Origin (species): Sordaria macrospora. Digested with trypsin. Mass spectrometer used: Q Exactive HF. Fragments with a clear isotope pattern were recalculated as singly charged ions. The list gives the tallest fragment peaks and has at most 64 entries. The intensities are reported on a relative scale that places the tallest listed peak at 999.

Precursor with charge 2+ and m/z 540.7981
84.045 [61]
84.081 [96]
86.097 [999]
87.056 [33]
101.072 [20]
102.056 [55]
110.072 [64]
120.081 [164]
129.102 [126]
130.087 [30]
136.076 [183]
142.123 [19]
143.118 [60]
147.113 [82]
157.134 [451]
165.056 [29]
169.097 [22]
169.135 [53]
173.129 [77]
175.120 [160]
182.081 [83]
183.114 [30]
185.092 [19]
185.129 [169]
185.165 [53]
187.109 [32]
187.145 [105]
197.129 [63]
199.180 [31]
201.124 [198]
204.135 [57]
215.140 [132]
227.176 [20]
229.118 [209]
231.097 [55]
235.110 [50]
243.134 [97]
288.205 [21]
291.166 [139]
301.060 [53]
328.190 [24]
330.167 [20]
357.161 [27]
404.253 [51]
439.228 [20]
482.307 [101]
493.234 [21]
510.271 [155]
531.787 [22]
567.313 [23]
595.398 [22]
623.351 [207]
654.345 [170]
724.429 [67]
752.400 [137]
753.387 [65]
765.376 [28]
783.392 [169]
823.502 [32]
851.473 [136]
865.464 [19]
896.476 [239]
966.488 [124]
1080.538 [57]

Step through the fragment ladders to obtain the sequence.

The neutral mass is 1079.582 Da for the 2+ precursor at m/z 540.7981.

Take water plus a proton (19.018) as the start and read the y series from the C-terminus:
y1 147.113: +128.095 = K
y2 204.135: +57.022 = G
y3 291.166: +87.031 = S
y4 404.253: +113.087 = L/I
y5 567.313: +163.060 = Y
y6 654.345: +87.032 = S
y7 783.392: +129.047 = E
y8 896.476: +113.084 = L/I
Intact peptide (MH+) less the final y ion: 184.11 = a gap that could be A + L/I

Result: {184.11}LESYLSGK, incomplete where a mass is shown. L stands for leucine or isoleucine, which have the same mass.

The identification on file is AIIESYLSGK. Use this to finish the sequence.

184.11 Da is AI, whose residues add up to 184.121.
Whole peptide: calculated 1079.586 Da, measured 1079.582.

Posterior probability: 99%
Peaks accounted for: 84.045 immonium E-H2O | 84.081 immonium K-NH3 | 86.097 immonium L/I | 102.056 immonium E | 129.102 y1-H2O | 130.087 y1-NH3 | 136.076 immonium Y | 147.113 y1 | 157.134 a2 | 173.129 internal LS-CO | 183.114 internal LS-H2O | 185.129 b2 | 187.109 y2-NH3 | 199.180 internal II-CO | 201.124 internal LS | 204.135 y2 | 215.140 internal IE-CO | 227.176 internal II | 243.134 internal IE | 291.166 y3 | 330.167 internal IES | 404.253 y4 | 493.234 internal IESY | 531.787 p-H2O^2 | 567.313 y5 | 654.345 y6 | 765.376 y7-H2O | 783.392 y7 | 896.476 y8